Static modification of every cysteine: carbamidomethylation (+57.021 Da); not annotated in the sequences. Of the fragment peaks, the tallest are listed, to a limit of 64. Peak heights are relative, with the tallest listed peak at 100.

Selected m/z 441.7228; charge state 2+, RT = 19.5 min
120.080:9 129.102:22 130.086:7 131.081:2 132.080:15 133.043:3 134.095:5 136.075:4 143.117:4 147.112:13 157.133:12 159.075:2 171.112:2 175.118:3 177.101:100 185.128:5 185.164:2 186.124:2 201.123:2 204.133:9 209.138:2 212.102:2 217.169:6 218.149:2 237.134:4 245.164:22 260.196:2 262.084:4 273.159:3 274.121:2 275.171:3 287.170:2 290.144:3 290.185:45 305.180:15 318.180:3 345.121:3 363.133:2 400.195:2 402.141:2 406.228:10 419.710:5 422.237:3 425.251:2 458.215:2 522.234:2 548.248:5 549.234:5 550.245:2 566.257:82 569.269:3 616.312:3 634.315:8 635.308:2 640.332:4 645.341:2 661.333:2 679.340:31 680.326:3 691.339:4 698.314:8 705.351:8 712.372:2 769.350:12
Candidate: LAEM[+15.9949]FGAK (probable, 90%)
PTMs: oxidation on M4; Elemental formula: C39H63N9O12S; Calculated monoisotopic mass: 881.4317 Da; Error: -0.7 ppm; Share of listed intensity explained: 21%; Organism: Caenorhabditis elegans; Stretches of unproven order: none
Identified fragments: {"129.102": "y1-H2O+", "147.112": "y1+", "769.350": "y7+", "157.133": "a2+", "120.080": "F immonium", "698.314": "y6+", "705.351": "y7-CH4SO+", "634.315": "y6-CH4SO+", "130.086": "y1-NH3+", "185.128": "b2+", "422.237": "y4+", "569.269": "y5+", "275.171": "y3+", "201.123": "y2-NH3+", "218.149": "y2+"}

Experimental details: The origin of the sample is Caenorhabditis elegans. Recorded for this sample: material: embryos; treatment: heat stress (26 °C); extract: GFP-Trap immunoprecipitation. Protein digestion was performed with trypsin. How were the spectra acquired? On Orbitrap Exploris 480, using HCD.